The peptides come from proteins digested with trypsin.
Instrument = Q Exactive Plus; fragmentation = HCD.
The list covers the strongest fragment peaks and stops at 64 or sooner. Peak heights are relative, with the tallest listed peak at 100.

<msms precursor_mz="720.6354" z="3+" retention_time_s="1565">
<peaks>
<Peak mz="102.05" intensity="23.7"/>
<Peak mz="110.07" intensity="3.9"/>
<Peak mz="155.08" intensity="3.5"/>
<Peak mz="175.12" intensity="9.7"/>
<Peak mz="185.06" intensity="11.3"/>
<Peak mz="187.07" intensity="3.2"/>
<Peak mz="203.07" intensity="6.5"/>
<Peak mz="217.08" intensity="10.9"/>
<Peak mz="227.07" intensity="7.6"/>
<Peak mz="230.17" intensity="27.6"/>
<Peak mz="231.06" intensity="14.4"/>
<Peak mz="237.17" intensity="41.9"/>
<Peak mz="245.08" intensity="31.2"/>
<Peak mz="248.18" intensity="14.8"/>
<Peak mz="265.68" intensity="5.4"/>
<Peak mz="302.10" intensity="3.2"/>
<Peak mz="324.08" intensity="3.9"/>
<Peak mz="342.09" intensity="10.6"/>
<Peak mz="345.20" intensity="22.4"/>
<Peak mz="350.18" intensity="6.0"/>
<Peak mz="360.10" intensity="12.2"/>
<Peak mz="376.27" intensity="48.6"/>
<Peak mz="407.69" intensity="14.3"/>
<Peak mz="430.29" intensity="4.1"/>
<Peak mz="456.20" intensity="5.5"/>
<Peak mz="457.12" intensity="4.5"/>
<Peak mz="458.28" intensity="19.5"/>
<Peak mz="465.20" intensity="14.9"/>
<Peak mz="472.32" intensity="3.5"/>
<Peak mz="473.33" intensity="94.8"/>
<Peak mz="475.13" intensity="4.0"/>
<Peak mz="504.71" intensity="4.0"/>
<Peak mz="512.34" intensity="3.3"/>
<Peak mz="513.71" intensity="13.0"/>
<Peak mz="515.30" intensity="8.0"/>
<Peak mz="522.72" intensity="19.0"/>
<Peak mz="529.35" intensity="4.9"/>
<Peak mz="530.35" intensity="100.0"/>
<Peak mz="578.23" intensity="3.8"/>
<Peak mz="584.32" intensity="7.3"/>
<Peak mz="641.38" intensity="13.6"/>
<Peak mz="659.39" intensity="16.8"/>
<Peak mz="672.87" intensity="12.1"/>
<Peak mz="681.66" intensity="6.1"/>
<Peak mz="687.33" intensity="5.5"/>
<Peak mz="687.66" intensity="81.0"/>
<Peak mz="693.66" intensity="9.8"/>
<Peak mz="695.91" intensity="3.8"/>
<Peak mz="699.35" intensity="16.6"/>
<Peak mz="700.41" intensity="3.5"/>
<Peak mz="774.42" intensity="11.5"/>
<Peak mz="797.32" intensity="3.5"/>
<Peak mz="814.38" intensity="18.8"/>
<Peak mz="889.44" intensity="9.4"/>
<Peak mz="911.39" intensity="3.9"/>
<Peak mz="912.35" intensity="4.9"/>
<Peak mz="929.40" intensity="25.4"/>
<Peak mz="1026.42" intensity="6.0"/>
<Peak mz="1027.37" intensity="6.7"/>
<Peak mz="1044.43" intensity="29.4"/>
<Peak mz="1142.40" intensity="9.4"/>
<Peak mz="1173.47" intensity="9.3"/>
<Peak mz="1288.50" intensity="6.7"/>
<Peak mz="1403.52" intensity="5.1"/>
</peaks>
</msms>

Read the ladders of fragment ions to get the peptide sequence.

Given a precursor m/z of 720.6354 and a charge of 3+, the neutral mass equals 2158.884 Da.

y fragments, read from the C-terminus, starting with one water and one proton (19.018):
y1 376.27: +357.25 = K(+229.16)
y2 473.33: +97.06 = P
y3 530.35: +57.02 = G
y4 659.39: +129.04 = E
y5 774.42: +115.03 = D
y6 889.44: +115.02 = D
The last y ion falls 1270.45 short of MH+, which corresponds to a stretch that the mass alone does not identify

Start at 1.007 (a proton) and follow the b series from the N-terminus:
b1 345.20: +344.19 = D with the terminal +229.16
b2 458.28: +113.08 = L/I
b3 515.30: +57.02 = G
b(n) 797.32: +282.02 = a stretch that the mass alone does not identify
b(n) 912.35: +115.03 = D
b(n) 1027.37: +115.02 = D
b(n) 1142.40: +115.03 = D

The complement of y 889.44 lies 129.06 from b 1142.40: E

These singly charged ions give only part of the sequence: [TMT6plex]-DLG<gap 282.02>DDDEDDEGPK[TMT6plex]. Leu and Ile weigh the same, so both are written L.

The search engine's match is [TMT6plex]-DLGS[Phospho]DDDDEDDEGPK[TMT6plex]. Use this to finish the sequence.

282.02: S[Phospho]D, 282.025 by calculation
Its calculated mass is 2158.883 Da, and the precursor gives 2158.884.

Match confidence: 99%
Peak annotations: 376.27 -> y1, 473.33 -> y2, 237.17 -> y2++, 530.35 -> y3, 265.68 -> y3++, 659.39 -> y4, 774.42 -> y5, 889.44 -> y6, 345.20 -> b1, 458.28 -> b2, 515.30 -> b3, 797.32 -> b5, 912.35 -> b6, 1027.37 -> b7, 1142.40 -> b8, 512.34 -> y3-H2O, 641.38 -> y4-H2O, 584.32 -> b4-H3PO4, 699.35 -> b5-H3PO4, 814.38 -> b6-H3PO4, 929.40 -> b7-H3PO4, 1044.43 -> b8-H3PO4, 1173.47 -> b9-H3PO4, 1288.50 -> b10-H3PO4, 1403.52 -> b11-H3PO4, 430.29 -> a2, 155.08 -> internal-GP, 187.07 -> internal-EG, 203.07 -> internal-DD-CO, 217.08 -> internal-DE-CO, 227.07 -> internal-DE-H2O, 231.06 -> internal-DD, 245.08 -> internal-DE, 302.10 -> internal-DEG, 342.09 -> internal-DDE-H2O, 360.10 -> internal-DDE, 475.13 -> internal-DDDE, 102.05 -> Imm-E, 230.17 -> tag ion